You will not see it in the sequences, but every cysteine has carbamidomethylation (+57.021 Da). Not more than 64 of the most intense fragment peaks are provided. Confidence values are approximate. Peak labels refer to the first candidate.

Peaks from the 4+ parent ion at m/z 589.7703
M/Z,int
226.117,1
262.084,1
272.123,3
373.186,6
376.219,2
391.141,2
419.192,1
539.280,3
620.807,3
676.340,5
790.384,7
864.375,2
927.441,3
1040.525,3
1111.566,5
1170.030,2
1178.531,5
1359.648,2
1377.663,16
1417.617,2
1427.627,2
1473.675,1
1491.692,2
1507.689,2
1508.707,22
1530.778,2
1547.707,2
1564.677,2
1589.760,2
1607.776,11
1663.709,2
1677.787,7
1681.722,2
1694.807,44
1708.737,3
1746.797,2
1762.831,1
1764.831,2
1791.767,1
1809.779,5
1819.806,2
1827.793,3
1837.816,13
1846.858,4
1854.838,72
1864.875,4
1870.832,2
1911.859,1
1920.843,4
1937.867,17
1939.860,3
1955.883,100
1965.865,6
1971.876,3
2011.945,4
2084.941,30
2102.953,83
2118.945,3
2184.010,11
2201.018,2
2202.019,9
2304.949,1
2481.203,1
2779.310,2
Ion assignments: 376.219 [y3 +TQK]; 539.280 [y4 +Y]; 676.340 [y5 +H]; 226.117 [y5+++]; 790.384 [y6 +N]; 927.441 [y7 +H]; 1040.525 [y8 +L]; 1111.566 [y9 +A]; 620.807 [y10++ +E]; 1377.663 [y11 +H]; 1508.707 [y12 +M]; 1607.776 [y13 +V]; 1937.867 [y16 +TCS[-18.0106]]; 2084.941 [y17 +F]; 2184.010 [y18 +V]; 272.123 [b3 +GDV]; 419.192 [b4 +F]; 1359.648 [y11-H2O]; 1589.760 [y13-H2O]; 1819.806 [y15-NH3]; 1920.843 [y16-NH3]; 1663.709 [b15-NH3]; 1178.531 [p++]
Peptide: GDVFTCS[-18.0106]VMHEALHNHYTQK
P(correct): 60%
Also possible: GDVFT[-18.0106]CSVMHEALHNHYTQK (confidence 30%)
Precursor neutral mass: 2355.052 Da

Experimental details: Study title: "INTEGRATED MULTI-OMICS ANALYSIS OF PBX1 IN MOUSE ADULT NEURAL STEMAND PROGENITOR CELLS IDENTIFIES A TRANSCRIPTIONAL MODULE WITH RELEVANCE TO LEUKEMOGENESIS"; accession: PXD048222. The biological source of the sample is Mus musculus. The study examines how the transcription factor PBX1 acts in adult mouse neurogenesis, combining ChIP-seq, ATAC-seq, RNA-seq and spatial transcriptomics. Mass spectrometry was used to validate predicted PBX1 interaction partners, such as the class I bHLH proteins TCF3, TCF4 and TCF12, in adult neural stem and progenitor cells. Proteins were proteolysed with trypsin. Acquired on timsTOF Pro 2. Where isotope peaks gave a fragment's charge, it was converted to its singly charged m/z.